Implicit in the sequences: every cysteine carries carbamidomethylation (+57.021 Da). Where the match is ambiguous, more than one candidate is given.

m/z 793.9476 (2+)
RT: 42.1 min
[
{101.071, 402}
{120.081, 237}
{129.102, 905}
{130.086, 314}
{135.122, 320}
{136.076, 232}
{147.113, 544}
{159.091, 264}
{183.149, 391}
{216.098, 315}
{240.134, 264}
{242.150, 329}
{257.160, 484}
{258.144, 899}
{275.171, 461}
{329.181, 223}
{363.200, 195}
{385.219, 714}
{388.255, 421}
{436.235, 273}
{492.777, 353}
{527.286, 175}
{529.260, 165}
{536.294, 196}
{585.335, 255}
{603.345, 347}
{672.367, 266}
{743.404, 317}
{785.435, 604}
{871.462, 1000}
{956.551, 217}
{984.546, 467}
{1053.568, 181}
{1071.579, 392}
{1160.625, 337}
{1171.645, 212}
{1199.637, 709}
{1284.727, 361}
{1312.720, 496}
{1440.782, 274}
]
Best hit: RIDSLSAQLSQLQK (99%)
Chemical formula: C67H119N21O23
Error: +1.2 ppm
Intensity explained: 86%
Cleavages seen: 10 of 13
Protein's organism: Mus musculus
Cleavage: one end was not made by the enzyme
Order taken from the database: R1-D3, S4-L5
What each peak is: 147.113 (y1+), 275.171 (y2+), 388.255 (y3+), 603.345 (y5+), 385.219 (b3+), 585.335 (b5+), 672.367 (b6+), 743.404 (b7+), 871.462 (b8+), 436.235 (b8++), 984.546 (b9+), 492.777 (b9++), 1071.579 (b10+), 536.294 (b10++), 1199.637 (b11+), 1312.720 (b12+), 1440.782 (b13+), 129.102 (y1-H2O+), 130.086 (y1-NH3+), 257.160 (y2-H2O+), 258.144 (y2-NH3+), 363.200 (b7-H2O++), 1053.568 (b10-H2O+), 527.286 (b10-H2O++), 956.551 (a9+), 1171.645 (a11+), 1284.727 (a12+), 785.435 (prec-NH3++), 216.098 (internal-SQ), 242.150 (internal-QL), 329.181 (internal-QLS), 101.071 (imm. Q)

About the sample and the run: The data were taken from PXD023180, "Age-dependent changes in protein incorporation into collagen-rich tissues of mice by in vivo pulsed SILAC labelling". The biological material was derived from Mus musculus. Recorded for this sample: treatment: pulsed SILAC heavy lysine diet. Digested with trypsin. These are HCD spectra.